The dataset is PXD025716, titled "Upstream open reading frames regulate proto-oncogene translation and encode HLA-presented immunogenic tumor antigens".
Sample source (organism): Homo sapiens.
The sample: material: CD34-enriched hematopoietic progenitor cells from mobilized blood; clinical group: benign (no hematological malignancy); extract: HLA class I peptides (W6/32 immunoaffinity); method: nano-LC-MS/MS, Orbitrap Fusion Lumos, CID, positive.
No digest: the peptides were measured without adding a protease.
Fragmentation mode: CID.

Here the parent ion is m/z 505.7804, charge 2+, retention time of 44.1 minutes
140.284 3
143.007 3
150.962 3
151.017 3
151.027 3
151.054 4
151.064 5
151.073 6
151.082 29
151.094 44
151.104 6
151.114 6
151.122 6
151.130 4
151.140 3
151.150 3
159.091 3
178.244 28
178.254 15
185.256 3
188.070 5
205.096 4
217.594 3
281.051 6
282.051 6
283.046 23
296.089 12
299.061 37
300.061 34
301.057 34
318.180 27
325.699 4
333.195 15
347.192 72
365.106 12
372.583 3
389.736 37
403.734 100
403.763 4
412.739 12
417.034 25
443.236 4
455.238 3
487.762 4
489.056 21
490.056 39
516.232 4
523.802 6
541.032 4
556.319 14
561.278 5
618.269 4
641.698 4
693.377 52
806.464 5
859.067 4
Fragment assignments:
205.10 → y1
318.18 → y2
455.24 → y3
443.24 → b5
556.32 → b6
693.38 → b7
347.19 → b7^2+
806.46 → b8
403.73 → b8^2+
159.09 → W immonium
Leading candidate: SARAGIHLW, high, 99%
Modified residues: none | Formula: C46H71N15O11 | Matched intensity: 34% | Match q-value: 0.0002 | From protein: Melanoma-associated antigen F1 (MAGEF1, Q9HAY2) | Precursor neutral mass: 1009.546 Da | Stretches of unproven order: S1-G5